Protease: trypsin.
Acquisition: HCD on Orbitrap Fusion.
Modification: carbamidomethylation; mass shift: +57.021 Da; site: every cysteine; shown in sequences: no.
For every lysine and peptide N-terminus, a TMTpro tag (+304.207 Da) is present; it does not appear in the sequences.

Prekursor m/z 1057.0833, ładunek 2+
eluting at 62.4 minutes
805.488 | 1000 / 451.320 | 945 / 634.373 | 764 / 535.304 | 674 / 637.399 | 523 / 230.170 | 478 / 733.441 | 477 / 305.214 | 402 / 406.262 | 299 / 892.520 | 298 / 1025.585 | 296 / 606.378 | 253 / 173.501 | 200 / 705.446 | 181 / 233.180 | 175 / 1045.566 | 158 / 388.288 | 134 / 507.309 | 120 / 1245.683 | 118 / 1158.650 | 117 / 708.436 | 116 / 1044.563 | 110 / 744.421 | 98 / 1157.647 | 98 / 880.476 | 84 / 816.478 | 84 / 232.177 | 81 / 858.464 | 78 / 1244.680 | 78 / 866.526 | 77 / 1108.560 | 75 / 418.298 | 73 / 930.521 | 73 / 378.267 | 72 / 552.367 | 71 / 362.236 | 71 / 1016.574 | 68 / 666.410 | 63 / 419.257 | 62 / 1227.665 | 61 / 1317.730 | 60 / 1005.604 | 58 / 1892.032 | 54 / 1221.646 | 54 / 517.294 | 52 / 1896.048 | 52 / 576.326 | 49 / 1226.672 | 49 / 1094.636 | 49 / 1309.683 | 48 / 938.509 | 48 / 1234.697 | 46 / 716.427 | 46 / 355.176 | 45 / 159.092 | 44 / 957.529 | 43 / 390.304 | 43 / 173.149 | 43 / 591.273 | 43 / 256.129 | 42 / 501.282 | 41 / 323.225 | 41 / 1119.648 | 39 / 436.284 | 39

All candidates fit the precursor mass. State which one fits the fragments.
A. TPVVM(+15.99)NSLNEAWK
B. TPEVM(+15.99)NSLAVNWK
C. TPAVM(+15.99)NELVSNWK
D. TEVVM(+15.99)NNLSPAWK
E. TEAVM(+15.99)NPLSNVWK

TEVVM(+15.99)NNLSPAWK, choice D.

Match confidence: firm
What each peak is:
451.320 y1 +K
637.399 y2 +W
708.436 y3 +A
805.488 y4 +P
892.520 y5 +S
1005.604 y6 +L
1119.648 y7 +N
406.262 b1 +T
535.304 b2 +E
634.373 b3 +V
733.441 b4 +V
880.476 b5 +M(+15.99)
1108.560 b7 +NN
1221.646 b8 +L
517.294 b2-18
816.478 b5-64
930.521 b6-64
1044.563 b7-64
1157.647 b8-64
1244.680 b9-64
378.267 a1
507.309 a2
606.378 a3
705.446 a4
256.129 int. SPA
355.176 int. PAW
159.092 imm(W)
305.214 cleaved tag
1158.650 b8-64 iso1
1245.683 b9-64 iso1